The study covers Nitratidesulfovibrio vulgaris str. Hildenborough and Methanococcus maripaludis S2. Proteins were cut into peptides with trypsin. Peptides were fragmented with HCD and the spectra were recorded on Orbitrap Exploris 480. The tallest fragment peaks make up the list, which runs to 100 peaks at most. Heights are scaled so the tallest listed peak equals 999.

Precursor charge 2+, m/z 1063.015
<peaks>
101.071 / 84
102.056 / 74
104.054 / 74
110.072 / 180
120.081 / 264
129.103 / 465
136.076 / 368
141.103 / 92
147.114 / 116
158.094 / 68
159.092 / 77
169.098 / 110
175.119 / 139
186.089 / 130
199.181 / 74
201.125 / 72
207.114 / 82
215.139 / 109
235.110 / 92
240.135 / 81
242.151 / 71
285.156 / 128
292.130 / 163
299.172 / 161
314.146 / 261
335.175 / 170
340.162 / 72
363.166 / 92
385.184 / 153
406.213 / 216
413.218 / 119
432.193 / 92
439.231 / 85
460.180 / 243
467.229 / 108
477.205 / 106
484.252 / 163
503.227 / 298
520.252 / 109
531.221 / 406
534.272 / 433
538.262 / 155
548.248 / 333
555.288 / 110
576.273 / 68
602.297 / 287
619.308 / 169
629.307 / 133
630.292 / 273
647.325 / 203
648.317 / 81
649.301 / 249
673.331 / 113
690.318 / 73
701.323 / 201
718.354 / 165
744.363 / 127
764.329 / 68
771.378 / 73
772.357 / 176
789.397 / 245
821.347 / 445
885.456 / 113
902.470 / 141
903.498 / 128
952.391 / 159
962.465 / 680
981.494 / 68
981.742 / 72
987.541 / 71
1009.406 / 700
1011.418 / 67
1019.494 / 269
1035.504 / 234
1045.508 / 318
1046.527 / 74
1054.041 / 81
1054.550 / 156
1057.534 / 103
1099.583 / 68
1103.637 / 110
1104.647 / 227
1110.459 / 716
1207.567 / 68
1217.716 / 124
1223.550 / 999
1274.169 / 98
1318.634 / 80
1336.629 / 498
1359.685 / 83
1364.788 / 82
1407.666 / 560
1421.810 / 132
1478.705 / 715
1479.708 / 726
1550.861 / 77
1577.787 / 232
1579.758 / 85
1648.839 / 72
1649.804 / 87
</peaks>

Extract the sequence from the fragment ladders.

The precursor at m/z 1063.015, charge 2+, has a neutral mass of 2124.015 Da.

The y series is read from the C-terminus and starts from water plus a proton (19.018):
y1 147.114: +128.096 = K
y3 335.175: +188.061 = tentatively G + M, or S + T, order unknown
y4 406.213: +71.038 = A
y? 534.272: +128.059 = tentatively Q, or A + G, order unknown
y? 649.301: +115.029 = D
y? 764.329: +115.028 = D
y? 821.347: +57.018 = G
y? 952.391: +131.044 = M
y? 1009.406: +57.015 = G
y? 1110.459: +101.053 = T
y? 1223.550: +113.091 = L/I
y? 1336.629: +113.079 = L/I
y? 1407.666: +71.037 = A
y? 1478.705: +71.039 = A
y? 1577.787: +99.082 = V
What is left from the last y ion to MH+: 547.24 = residues not identified by this step

Take a proton (1.007) as the start and read the b series from the N-terminus:
b2 235.110: +234.103 = tentatively A + Y, or F + S, or H + P, order unknown
b3 292.130: +57.020 = G
b4 363.166: +71.036 = A
b5 477.205: +114.039 = N
b6 548.248: +71.043 = A
b7 647.325: +99.077 = V
b8 718.354: +71.029 = A
b9 789.397: +71.043 = A
b10 902.470: +113.073 = L/I

Sequence with mass gaps: <234.103>GANAVAALLTGMGDD<128.059>A<188.061>K. Each L may be isoleucine.

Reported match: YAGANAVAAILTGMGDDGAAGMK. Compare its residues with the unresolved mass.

- YA: calculated 234.100, observed 234.103
- GA: calculated 128.059, observed 128.059
- GM: calculated 188.062, observed 188.061
The peptide's calculated mass is 2123.998 Da.

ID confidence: firm
Assignments: 104.054 immonium M, 129.103 y1-18, 136.076 immonium Y, 147.114 y1, 158.094 internal AN-28, 186.089 internal AN, 207.114 a2, 215.139 internal LT, 235.110 b2, 242.151 internal AVA, 285.156 internal NAV, 292.130 b3, 314.146 internal AGAN, 335.175 y3, 363.166 b4, 406.213 y4, 460.180 b5-17, 477.205 b5, 520.252 a6, 531.221 b6-17, 534.272 y6, 548.248 b6, 629.307 b7-18, 630.292 b7-17, 647.325 b7, 649.301 y7, 701.323 b8-17, 718.354 b8, 764.329 y8, 771.378 b9-18, 772.357 b9-17, 789.397 b9, 821.347 y9, 885.456 b10-17, 902.470 b10, 952.391 y10, 1009.406 y11, 1099.583 b12-17, 1110.459 y12, 1223.550 y13, 1318.634 y14-18, 1336.629 y14, 1407.666 y15, 1478.705 y16, 1479.708 y16 iso1, 1577.787 y17